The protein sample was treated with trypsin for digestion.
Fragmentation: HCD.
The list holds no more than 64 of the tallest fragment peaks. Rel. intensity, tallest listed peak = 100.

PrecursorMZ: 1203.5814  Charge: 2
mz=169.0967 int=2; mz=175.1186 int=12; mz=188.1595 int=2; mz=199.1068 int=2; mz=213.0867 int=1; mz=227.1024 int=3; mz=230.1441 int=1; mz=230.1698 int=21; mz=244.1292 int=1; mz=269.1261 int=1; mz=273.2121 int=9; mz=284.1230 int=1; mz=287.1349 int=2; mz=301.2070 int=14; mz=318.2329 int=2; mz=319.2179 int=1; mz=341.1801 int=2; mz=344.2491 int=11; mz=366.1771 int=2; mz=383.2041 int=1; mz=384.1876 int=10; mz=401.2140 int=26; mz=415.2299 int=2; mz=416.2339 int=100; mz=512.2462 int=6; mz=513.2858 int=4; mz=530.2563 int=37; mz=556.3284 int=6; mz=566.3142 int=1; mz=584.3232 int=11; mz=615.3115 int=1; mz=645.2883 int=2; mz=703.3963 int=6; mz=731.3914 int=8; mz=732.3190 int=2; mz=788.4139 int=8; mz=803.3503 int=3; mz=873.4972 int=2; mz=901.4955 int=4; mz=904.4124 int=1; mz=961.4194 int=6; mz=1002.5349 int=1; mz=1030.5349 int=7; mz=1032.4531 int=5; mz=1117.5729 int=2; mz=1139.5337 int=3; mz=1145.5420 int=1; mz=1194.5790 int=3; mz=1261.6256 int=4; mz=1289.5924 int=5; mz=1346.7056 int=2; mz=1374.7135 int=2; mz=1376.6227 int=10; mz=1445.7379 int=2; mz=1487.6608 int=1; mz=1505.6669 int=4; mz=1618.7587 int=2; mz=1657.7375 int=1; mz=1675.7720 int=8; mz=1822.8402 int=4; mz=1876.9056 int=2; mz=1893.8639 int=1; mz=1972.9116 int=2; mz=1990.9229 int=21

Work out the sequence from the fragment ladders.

With a charge of 2+, the precursor at m/z 1203.5814 amounts to 2405.148 Da as a neutral molecule.

y series, C-terminal end first, starting from the mass of water plus a proton (19.018):
y1 175.1186: +156.1008 = R
y3 401.2140: +226.0954 = a gap consistent with E + P
y4 530.2563: +129.0423 = E
y5 645.2883: +115.0320 = D
y6 732.3190: +87.0307 = S
y7 803.3503: +71.0313 = A
y9 961.4194: +158.0691 = a gap consistent with A + S, or G + T
y10 1032.4531: +71.0337 = A
y11 1145.5420: +113.0889 = L/I
y13 1289.5924: +144.0504 = a gap consistent with G + S
y14 1376.6227: +87.0303 = S
y15 1505.6669: +129.0442 = E
y16 1618.7587: +113.0918 = L/I
y17 1675.7720: +57.0133 = G
y18 1822.8402: +147.0682 = F
y19 1893.8639: +71.0237 = A
y20 1990.9229: +97.0590 = P
From the end of the y ladder to the whole peptide (MH+): 415.23 = a gap consistent with W, or A + D, or E + G, after taking off the terminal +229.16

With a proton (1.007) as the starting point, the b ladder from the N-terminus reads:
b1 301.2070: +300.1997 = A with the terminal +229.16
b2 416.2339: +115.0269 = D
b3 513.2858: +97.0519 = P
b4 584.3232: +71.0374 = A
b5 731.3914: +147.0682 = F
b6 788.4139: +57.0225 = G
b7 901.4955: +113.0816 = L/I
b8 1030.5349: +129.0394 = E
b9 1117.5729: +87.0380 = S
b11 1261.6256: +144.0527 = a gap consistent with G + S
b12 1374.7135: +113.0879 = L/I
b13 1445.7379: +71.0244 = A
b? 1876.9056: +431.1677 = unidentified residues

That gives [+229.1629]-ADPAFGLES<gap 144.0527>LA<gap 158.0691>ASDE<gap 226.0954>R; these steps do not settle the rest. Leu and Ile weigh the same, so both are written L.

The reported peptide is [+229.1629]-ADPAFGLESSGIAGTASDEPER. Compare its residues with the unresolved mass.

- SG: calculated 144.053, observed 144.0527
- GT: calculated 158.069, observed 158.0691
- PE: calculated 226.095, observed 226.0954
The whole peptide comes to 2405.155 Da, against 2405.148 measured.

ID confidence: almost certain
Ion assignments:
169.0967 int PA
175.1186 y1
199.1068 int EP-CO
213.0867 int DP
227.1024 int EP
230.1698 cleaved tag
273.2121 a1
284.1230 int DPA
287.1349 y2-NH3
301.2070 b1
383.2041 y3-H2O
384.1876 y3-NH3
401.2140 y3
416.2339 b2
512.2462 y4-H2O
513.2858 b3
530.2563 y4
556.3284 a4
566.3142 b4-H2O
584.3232 b4
615.3115 int PAFGLE
645.2883 y5
703.3963 a5
731.3914 b5
732.3190 y6
788.4139 b6
803.3503 y7
873.4972 a7
901.4955 b7
961.4194 y9
1030.5349 b8
1032.4531 y10
1117.5729 b9
1145.5420 y11
1194.5790 prec-H2O^2
1261.6256 b11
1289.5924 y13
1346.7056 a12
1374.7135 b12
1376.6227 y14
1445.7379 b13
1487.6608 y15-H2O
1505.6669 y15
1618.7587 y16
1675.7720 y17
1822.8402 y18
1876.9056 b18
1893.8639 y19
1972.9116 y20-H2O
1990.9229 y20